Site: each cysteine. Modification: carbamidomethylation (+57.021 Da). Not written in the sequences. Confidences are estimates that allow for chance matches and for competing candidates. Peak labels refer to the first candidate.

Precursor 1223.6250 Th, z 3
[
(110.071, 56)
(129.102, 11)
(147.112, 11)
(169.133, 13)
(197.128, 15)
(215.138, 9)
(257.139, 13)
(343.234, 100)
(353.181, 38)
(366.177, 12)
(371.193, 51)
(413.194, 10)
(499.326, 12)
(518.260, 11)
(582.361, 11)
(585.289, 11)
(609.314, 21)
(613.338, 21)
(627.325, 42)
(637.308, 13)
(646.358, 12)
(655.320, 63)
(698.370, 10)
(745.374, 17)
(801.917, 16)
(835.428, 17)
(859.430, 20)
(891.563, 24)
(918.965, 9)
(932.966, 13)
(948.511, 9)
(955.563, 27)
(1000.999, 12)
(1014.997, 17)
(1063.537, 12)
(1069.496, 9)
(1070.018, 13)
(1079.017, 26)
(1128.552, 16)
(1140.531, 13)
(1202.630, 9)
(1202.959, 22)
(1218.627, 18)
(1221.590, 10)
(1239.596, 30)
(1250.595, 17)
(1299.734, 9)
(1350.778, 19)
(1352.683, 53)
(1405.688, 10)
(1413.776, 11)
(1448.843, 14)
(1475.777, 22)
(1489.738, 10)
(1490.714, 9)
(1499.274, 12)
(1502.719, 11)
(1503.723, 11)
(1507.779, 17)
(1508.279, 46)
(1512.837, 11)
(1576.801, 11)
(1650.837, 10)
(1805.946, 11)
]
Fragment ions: 147.11 is y1, 343.23 is y3, 499.33 is y5, 646.36 is y6, 955.56 is y9, 1299.73 is y12, 1413.78 is y13, 1512.84 is y14, 1507.78 is y27^2, 371.19 is b3, 518.26 is b4, 655.32 is b5, 1069.50 is b9, 1140.53 is b10, 1239.60 is b11, 1352.68 is b12, 1489.74 is b13, 745.37 is b13^2, 801.92 is b14^2, 859.43 is b15^2, 932.97 is b16^2, 1079.02 is b18^2, 1128.55 is b19^2, 129.10 is y1-H2O, 582.36 is y6-CH4SO, 891.56 is y9-CH4SO, 1448.84 is y14-CH4SO, 1475.78 is y27-CH4SO^2, 1499.27 is y27-NH3^2, 353.18 is b3-H2O, 637.31 is b5-H2O, 1221.59 is b11-H2O, 1070.02 is b18-H2O^2, 215.14 is a2, 627.33 is a5, 169.13 is internal VP-CO, 197.13 is internal VP, 366.18 is internal HID, 413.19 is internal QFH, 585.29 is internal PTTDAV, 613.34 is internal PIVM[Oxidation]GV, 110.07 is immonium H, 1508.28 is y27^2+i
Rank 1: EIQFHPTTDAVLHIDFYEVNESKPIVM[Oxidation]GVPVK 0.99
Mods: oxidation on M27 | Chemical formula: C168H258N40O50S | Calculated mass: 3667.8596 Da | Mass error: -1.8 ppm | Explained intensity: 78% | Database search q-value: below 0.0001 | Order taken from the database: E1-Q3, P6-D9, Y17-E18, E21-K23, P24-V26, G28-V29, P30-V31

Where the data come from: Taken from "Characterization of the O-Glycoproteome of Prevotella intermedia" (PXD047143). Source species: Prevotella intermedia ATCC 25611 = DSM 20706. Conditions of this sample: strain: ATCC 25611. Protein cleavage by trypsin. The data come from Orbitrap Fusion Lumos.